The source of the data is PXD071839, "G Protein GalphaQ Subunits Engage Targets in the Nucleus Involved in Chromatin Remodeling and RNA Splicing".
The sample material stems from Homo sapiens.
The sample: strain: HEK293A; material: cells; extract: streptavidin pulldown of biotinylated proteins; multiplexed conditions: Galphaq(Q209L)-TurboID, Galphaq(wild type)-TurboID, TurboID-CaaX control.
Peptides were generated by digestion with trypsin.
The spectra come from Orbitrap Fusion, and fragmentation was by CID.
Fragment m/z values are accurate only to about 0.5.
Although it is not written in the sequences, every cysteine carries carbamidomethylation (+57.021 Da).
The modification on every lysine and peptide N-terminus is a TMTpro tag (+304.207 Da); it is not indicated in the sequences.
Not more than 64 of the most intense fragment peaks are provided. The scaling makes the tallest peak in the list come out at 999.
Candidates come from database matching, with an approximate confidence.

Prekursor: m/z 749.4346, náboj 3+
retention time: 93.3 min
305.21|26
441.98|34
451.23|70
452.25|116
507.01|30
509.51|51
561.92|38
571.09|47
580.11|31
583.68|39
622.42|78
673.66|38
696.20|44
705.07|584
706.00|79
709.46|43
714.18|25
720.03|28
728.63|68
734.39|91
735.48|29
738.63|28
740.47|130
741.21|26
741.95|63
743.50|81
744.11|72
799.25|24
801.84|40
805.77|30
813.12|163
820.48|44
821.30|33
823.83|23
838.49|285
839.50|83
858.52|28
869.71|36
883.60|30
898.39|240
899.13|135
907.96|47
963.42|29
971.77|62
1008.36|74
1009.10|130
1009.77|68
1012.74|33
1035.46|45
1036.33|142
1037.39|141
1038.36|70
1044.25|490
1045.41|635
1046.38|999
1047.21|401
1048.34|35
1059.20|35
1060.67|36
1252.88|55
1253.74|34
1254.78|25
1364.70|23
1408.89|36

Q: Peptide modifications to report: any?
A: Nope.

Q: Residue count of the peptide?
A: 12 amino acid residues.

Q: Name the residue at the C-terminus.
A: Lysine (K).

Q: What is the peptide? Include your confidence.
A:
- FGISEPGNQEKK (confident, 99%)

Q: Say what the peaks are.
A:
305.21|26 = unknown
441.98|34 = unknown
451.23|70 = y1
452.25|116 = b1
507.01|30 = unknown
509.51|51 = unknown
561.92|38 = unknown
571.09|47 = unknown
580.11|31 = unknown
583.68|39 = unknown
622.42|78 = b3
673.66|38 = unknown
696.20|44 = unknown
705.07|584 = y7++
706.00|79 = unknown
709.46|43 = b4
714.18|25 = unknown
720.03|28 = unknown
728.63|68 = unknown
734.39|91 = unknown
735.48|29 = unknown
738.63|28 = unknown
740.47|130 = unknown
741.21|26 = unknown
741.95|63 = unknown
743.50|81 = parent-H2O+++
744.11|72 = unknown
799.25|24 = unknown
801.84|40 = unknown
805.77|30 = unknown
813.12|163 = y9++
820.48|44 = b5-H2O
821.30|33 = unknown
823.83|23 = unknown
838.49|285 = b5
839.50|83 = b5 iso1
858.52|28 = unknown
869.71|36 = y10++
883.60|30 = y2
898.39|240 = y11++ or b11++
899.13|135 = unknown
907.96|47 = unknown
963.42|29 = unknown
971.77|62 = unknown
1008.36|74 = unknown
1009.10|130 = unknown
1009.77|68 = unknown
1012.74|33 = y3
1035.46|45 = unknown
1036.33|142 = unknown
1037.39|141 = unknown
1038.36|70 = unknown
1044.25|490 = unknown
1045.41|635 = unknown
1046.38|999 = unknown
1047.21|401 = unknown
1048.34|35 = unknown
1059.20|35 = unknown
1060.67|36 = unknown
1252.88|55 = unknown
1253.74|34 = unknown
1254.78|25 = unknown
1364.70|23 = unknown
1408.89|36 = y7

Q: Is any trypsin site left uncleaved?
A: Number missed: 1, directly after K11.

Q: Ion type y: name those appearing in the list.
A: y1, y2, y3, y7, y9 and y10.

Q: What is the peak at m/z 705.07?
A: Assignment for m/z 705.07: y7++, i.e. the last 7 residues (PGNQEKK), charge 2+.